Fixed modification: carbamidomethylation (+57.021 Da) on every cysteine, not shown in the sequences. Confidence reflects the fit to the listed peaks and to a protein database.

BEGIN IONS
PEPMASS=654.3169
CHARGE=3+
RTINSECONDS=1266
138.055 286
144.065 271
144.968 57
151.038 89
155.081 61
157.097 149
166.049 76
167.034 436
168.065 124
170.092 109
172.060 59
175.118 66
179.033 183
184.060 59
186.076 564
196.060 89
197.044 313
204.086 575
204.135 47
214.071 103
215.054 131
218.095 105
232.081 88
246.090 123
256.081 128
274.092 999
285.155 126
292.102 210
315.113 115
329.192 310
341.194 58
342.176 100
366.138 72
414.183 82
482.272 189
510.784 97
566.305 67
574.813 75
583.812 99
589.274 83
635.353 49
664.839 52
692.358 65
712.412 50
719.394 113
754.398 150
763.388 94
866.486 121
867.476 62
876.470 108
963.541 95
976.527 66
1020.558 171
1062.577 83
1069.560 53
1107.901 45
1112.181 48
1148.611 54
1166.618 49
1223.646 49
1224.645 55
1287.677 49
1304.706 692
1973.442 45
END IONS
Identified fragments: {"y1+": 175.12, "y3+": 329.19, "y7+": 712.41, "y9+": 866.49, "y10+": 963.54, "y10++": 482.27, "y11+": 1020.56, "y11++": 510.78, "y12+": 1148.61, "y12++": 574.81, "b2+": 157.10, "b3+": 285.16, "b4+": 342.18, "b11+": 976.53, "y12-NH3++": 566.31, "oxonium HexNAc fragment": 138.06, "oxonium HexNAc fragment": 144.07, "oxonium HexNAc-2H2O": 168.07, "oxonium HexNAc-H2O": 186.08, "oxonium HexNAc": 204.09, "oxonium NeuAc-H2O": 274.09, "oxonium NeuAc": 292.10, "oxonium HexHexNAc": 366.14, "Y1++": 754.40, "Y0+": 1304.71, "internal GP": 155.08}
Sequence: GVQGPPGPT[Glycan:O-HexNAc1Hex1NeuAc1]GKPGR, 90%
Modified residues: O-linked sugar of composition HexNAc1Hex1NeuAc1 on T9 | Chemical formula: C81H133N21O35 | Precursor mass error: +0.8 ppm | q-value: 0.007 | From protein: Collagen alpha-1(V) chain (Col5a1, O88207)

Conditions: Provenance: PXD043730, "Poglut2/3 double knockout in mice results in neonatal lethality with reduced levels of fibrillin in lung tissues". The analysed material came from Mus musculus. The protease here was trypsin. The fragmentation method was HCD, and the measurements were made on Q Exactive.